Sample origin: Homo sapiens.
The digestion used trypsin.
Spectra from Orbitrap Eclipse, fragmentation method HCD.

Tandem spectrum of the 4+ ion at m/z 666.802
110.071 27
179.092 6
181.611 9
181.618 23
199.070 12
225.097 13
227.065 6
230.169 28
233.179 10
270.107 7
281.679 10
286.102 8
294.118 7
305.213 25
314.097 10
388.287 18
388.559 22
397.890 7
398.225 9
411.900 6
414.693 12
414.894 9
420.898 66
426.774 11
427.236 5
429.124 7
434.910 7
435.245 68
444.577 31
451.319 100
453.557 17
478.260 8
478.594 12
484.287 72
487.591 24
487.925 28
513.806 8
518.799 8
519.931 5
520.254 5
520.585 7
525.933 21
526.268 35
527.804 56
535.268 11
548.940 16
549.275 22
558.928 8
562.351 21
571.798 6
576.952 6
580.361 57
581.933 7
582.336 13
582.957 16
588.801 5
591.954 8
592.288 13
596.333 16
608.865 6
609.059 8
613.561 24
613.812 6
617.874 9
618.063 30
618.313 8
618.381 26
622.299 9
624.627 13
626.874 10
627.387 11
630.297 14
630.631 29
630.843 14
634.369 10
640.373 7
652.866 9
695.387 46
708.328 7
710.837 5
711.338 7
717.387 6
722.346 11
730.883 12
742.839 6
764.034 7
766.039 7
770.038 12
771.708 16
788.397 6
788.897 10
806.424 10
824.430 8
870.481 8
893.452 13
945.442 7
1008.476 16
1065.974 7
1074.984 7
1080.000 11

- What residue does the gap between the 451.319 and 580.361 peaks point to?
  The step is 129.042; glutamate (E) has residue mass 129.043 and matches it.

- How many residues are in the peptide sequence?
  It contains 14 residues.

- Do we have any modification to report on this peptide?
  Yes, the peptide is modified: a TMTpro tag on the N-terminus, a TMTpro tag on K1, phosphorylation on S6, phosphorylation on S10 and a TMTpro tag on K14.

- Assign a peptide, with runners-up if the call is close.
  [+304.2071]-K[+304.2071]DDSHS[+79.9663]AEDS[+79.9663]EDEK[+304.2071]
Estimated confidence: firm

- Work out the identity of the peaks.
  110.071 [Imm-H]; 281.679 [y2-H2O++]; 305.213 [whole tag]; 397.890 [b5+++]; 398.225 [b5+++ iso1]; 426.774 [b2++]; 451.319 [y1+]; 453.557 [b6+++]; 484.287 [b3++]; 518.799 [b4-H2O++]; 520.254 [b8+++]; 520.585 [b8+++ iso1]; 527.804 [b4++]; 562.351 [y2-H2O+]; 580.361 [y2+]; 596.333 [b5++]; 630.843 [b6-H3PO4++]; 695.387 [y3+]; 730.883 [b8-H3PO4++]; 788.397 [b9-H3PO4++]; 788.897 [b9-H3PO4++ iso1]; 806.424 [y4-H2O+]; 824.430 [y4+]; 893.452 [y5-H3PO4+]; 1008.476 [y6-H3PO4+]

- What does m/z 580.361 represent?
  m/z 580.361 = y2+; the last 2 residues (EK), charge 1+.

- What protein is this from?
  Nuclear ubiquitous casein and cyclin-dependent kinase substrate 1 (NUCKS1, Q9H1E3), residues 70 to 83.